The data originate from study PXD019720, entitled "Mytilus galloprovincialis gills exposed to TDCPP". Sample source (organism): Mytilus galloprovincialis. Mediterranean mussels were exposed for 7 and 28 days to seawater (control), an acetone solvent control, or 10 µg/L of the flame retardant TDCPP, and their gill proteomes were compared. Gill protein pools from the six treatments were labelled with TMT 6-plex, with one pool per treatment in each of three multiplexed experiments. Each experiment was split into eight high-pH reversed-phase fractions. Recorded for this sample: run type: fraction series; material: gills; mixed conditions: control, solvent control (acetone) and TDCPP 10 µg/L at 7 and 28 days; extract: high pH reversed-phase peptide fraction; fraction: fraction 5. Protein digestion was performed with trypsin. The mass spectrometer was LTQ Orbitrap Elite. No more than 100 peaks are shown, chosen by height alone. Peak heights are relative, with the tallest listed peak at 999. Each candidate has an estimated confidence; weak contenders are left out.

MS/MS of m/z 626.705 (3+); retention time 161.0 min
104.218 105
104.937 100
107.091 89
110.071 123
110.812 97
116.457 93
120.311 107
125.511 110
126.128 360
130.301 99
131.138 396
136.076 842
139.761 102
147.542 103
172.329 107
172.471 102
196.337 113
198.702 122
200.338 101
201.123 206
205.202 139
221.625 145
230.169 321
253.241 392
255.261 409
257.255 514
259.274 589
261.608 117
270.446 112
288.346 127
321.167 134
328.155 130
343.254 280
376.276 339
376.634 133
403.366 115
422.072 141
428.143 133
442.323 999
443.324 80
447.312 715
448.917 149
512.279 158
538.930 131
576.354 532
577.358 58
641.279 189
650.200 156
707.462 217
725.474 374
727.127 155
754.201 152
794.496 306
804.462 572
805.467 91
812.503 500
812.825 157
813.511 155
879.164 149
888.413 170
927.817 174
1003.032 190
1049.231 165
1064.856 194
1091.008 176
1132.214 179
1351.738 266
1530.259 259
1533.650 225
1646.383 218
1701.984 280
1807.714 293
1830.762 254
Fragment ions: 442.323 (b2) | 136.076 (imm Y) | 447.312 (y2) | 804.462 (y5) | 576.354 (y3) | 812.503 (b6) | 131.138 (reporter) | 725.474 (b5) | 126.128 (reporter) | 376.276 (y1) | 230.169 (intact tag) | 794.496 (b6-H2O) | 343.254 (b1) | 707.462 (b5-H2O) | 813.511 (b6 iso1) | 805.467 (y5 iso1) | 443.324 (b2 iso1) | 577.358 (y3 iso1)
Plausible peptides:
1. [TMT6plex]-IVPVSSYVDIEAK[TMT6plex]	secure
PTMs: a TMT 6/10/11-plex tag on the N-terminus and a TMT 6/10/11-plex tag on K13; Formula: C81[13C]8H146N16[15N]2O25; Calculated monoisotopic mass: 1877.0916 Da; Backbone bonds with an ion: 8 of 12; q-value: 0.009; Observed mass: 1877.093 Da